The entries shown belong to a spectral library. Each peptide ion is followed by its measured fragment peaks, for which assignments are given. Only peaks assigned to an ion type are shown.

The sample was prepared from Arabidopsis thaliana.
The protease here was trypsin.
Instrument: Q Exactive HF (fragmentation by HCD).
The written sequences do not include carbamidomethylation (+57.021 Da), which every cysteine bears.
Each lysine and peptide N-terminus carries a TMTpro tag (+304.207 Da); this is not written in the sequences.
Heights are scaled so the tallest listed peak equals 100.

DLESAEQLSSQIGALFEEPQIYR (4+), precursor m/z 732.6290
101.071 ... 28.7% imm Q
102.055 ... 37.8% imm E
120.081 ... 100.0% imm F
136.076 ... 20.8% imm Y
175.119 ... 23.0% y1
201.087 ... 14.1% int AE
216.098 ... 15.2% int SQ
226.118 ... 17.1% int PQ
240.098 ... 14.8% int EQ-H2O
242.150 ... 18.2% int QL
258.109 ... 15.8% int EQ
259.092 ... 13.1% int EE
277.118 ... 11.2% int FE
305.214 ... 16.7% intact tag
338.183 ... 12.1% y2
338.693 ... 12.6% y5^2
420.241 ... 20.8% b1
533.325 ... 21.4% b2
662.367 ... 48.8% b3
676.377 ... 94.6% y5
749.399 ... 37.4% b4
805.419 ... 28.7% y6
820.436 ... 41.5% b5
934.461 ... 42.7% y7
949.478 ... 36.5% b6
1077.538 ... 22.9% b7
1081.530 ... 42.0% y8
1322.672 ... 21.6% y11
Est. probability: 0.99

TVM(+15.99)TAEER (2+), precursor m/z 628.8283
112.087 ... 4.3% imm R-NH3
158.092 ... 7.8% y1-NH3
175.119 ... 36.3% y1
304.161 ... 21.7% y2
305.215 ... 5.6% intact tag
406.262 ... 6.8% b1
477.336 ... 17.3% a2
504.242 ... 7.1% y4
505.330 ... 5.3% b2
588.265 ... 3.2% y5-NH3
596.828 ... 100.0% parent-CH4SO^2
760.451 ... 3.8% b5-CH4SO
787.393 ... 3.7% y7-CH4SO
889.497 ... 5.8% b6-CH4SO
1064.521 ... 3.4% b7-H2O
1065.531 ... 3.6% b7-H2O+i
Est. probability: 0.98

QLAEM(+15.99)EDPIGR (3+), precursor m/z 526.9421
101.071 ... 9.8% imm Q
102.055 ... 37.1% imm E
158.092 ... 22.0% y1-NH3
175.119 ... 73.9% y1
232.140 ... 14.0% y2
305.214 ... 31.4% intact tag
433.273 ... 73.6% b1
442.277 ... 100.0% y4
546.357 ... 49.7% b2
617.395 ... 23.1% b3
746.437 ... 15.5% b4
Est. probability: 0.99

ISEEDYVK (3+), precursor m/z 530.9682
102.055 ... 17.2% imm E
136.076 ... 98.6% imm Y
199.071 ... 4.3% int SE-H2O
217.082 ... 4.1% int SE
227.067 ... 5.2% int ED-H2O
245.078 ... 3.7% int ED
305.214 ... 15.8% intact tag
390.303 ... 14.6% a1
418.298 ... 54.8% b1
451.320 ... 100.0% y1
487.320 ... 7.1% b2-H2O
505.331 ... 12.2% b2
550.389 ... 30.3% y2
606.377 ... 3.6% a3
634.374 ... 17.1% b3
763.415 ... 6.4% b4
878.442 ... 53.7% b5
Est. probability: 0.99

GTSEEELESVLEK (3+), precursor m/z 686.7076
102.055 ... 38.1% imm E
199.071 ... 10.0% int SE-H2O
215.139 ... 6.6% int EL-CO
217.082 ... 4.2% int SE
241.082 ... 8.4% int EE-H2O
243.134 ... 11.4% int EL
259.093 ... 15.2% int EE
305.214 ... 10.4% intact tag
451.320 ... 64.3% y1
463.283 ... 8.8% b2
550.316 ... 12.8% b3
562.352 ... 11.7% y2-H2O
580.362 ... 52.5% y2
679.358 ... 36.1% b4
693.446 ... 49.3% y3
792.513 ... 5.2% y4
808.400 ... 41.9% b5
879.548 ... 8.5% y5
909.446 ... 6.9% a6
919.429 ... 4.8% b6-H2O
937.442 ... 100.0% b6
1050.527 ... 10.0% b7
1248.589 ... 17.4% b9-H2O
Est. probability: 0.99